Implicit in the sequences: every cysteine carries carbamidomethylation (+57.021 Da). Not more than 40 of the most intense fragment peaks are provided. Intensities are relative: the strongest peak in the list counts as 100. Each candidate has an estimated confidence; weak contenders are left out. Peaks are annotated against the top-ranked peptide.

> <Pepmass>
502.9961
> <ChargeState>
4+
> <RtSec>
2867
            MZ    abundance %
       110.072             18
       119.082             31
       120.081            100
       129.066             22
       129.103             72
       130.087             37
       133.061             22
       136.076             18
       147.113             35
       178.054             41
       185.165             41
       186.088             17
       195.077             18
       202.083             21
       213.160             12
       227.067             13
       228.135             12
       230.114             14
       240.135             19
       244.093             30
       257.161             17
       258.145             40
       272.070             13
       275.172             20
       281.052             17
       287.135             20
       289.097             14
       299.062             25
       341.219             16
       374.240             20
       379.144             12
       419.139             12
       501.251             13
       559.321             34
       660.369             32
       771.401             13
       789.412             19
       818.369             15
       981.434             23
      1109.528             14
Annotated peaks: y1 = 147.113, y6 = 818.369, y7 = 981.434, y8 = 1109.528, b2 = 230.114, y1-H2O = 129.103, y1-NH3 = 130.087, y2-H2O = 258.145, imm(H) = 110.072, imm(F) = 120.081, imm(Y) = 136.076
Proposed sequence: TQDQISNIKYHEEFEK 0.90
Chemical formula: C88H133N23O31
Error: +0.8 ppm
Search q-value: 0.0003
Source protein: LIM and SH3 domain protein 1 (Lasp1, Q61792)
Taxon: Mus musculus
Order taken from the database: T1-Q2, D3-I8, H11-E15

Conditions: Sample source (organism): Mus musculus. Recorded for this sample: strain: C57BL/6J; material: isolated lung alveolar type 2 cells; genotype: Sftpc I73T knock-in (I73T/CreERT). Cleaved with trypsin. Acquired on Q Exactive HF with HCD.